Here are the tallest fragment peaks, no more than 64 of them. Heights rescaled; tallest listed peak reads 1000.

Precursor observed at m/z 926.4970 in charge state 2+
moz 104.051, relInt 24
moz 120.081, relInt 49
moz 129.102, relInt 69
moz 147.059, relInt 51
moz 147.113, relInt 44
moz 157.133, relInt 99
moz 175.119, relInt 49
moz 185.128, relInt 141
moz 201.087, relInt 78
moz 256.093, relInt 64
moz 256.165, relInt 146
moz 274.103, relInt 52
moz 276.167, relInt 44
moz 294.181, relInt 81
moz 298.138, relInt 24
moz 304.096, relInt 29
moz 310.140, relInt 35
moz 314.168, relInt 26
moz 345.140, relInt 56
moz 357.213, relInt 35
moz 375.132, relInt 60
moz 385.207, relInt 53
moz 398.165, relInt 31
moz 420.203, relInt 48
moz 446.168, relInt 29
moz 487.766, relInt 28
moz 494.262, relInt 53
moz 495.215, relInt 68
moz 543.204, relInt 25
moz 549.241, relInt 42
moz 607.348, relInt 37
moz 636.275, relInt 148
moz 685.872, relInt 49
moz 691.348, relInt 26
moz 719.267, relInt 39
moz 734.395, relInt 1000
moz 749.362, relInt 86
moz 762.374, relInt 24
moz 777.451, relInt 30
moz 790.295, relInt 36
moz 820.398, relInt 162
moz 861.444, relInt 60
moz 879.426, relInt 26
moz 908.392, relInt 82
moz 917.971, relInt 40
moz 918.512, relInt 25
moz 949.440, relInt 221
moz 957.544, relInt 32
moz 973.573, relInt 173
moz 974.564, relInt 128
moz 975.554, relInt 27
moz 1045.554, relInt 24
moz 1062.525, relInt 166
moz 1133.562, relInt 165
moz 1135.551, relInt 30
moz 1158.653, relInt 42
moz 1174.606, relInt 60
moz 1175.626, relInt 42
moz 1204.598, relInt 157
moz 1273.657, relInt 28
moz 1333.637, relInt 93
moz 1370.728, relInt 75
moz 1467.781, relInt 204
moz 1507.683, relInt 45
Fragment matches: 147.113 (y1+), 294.181 (y2+), 494.262 (y4+), 607.348 (y5+), 777.451 (y7+), 973.573 (y9+), 1158.653 (y11+), 1370.728 (y13+), 685.872 (y13++), 1467.781 (y14+), 734.395 (y14++), 185.128 (b2+), 256.165 (b3+), 385.207 (b4+), 879.426 (b9+), 129.102 (y1-H2O+), 157.133 (a2+), 357.213 (a4+), 917.971 (precursor-NH3++), 201.087 (internal-AE), 298.138 (internal-AEP), 310.140 (internal-PPD), 314.168 (internal-IAE), 398.165 (internal-PDGQ), 120.081 (immonium F)
Match: AIAEPPDGQPVAVIAEFK (99%)
Molecular formula: C85H134N20O26
Calculated mass: 1850.9778 Da
Cleavages seen: 11 of 17
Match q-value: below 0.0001
Taxon: Akkermansia muciniphila
Observed mass: 1850.979 Da
Order taken from the database: A1-I2, P6-D7, G8-Q9, P10-V11, A12-V13, A15-E16

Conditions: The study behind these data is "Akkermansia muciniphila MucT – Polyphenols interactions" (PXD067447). organism=Akkermansia muciniphila ATCC BAA-835. Sample conditions: strain: MucT (ATCC BAA-835); material: cells; medium: basal medium; treatment: vehicle control; time: 12 h. enzyme=trypsin. The instrument was Orbitrap Exploris 480, and the fragmentation method was HCD.